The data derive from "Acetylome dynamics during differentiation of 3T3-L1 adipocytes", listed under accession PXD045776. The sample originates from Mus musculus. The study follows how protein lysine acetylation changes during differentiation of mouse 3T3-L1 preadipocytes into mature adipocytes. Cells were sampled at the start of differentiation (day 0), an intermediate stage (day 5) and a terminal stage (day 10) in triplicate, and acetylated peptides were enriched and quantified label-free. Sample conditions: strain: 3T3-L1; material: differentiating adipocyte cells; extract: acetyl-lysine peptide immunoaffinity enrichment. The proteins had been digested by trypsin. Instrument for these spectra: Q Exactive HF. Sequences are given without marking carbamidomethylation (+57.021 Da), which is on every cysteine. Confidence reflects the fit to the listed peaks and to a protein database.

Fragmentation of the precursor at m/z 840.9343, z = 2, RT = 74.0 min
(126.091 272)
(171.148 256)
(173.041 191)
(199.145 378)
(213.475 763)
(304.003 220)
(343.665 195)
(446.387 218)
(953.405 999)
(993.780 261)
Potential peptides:
* VVVFIK(ac)PTCPYCR (confidence 0.60)
Neutral mass: 1679.854 Da
Peaks accounted for: 126.091 is imm K(ac)-NH3, 171.148 is a2, 199.145 is b2, 953.405 is y7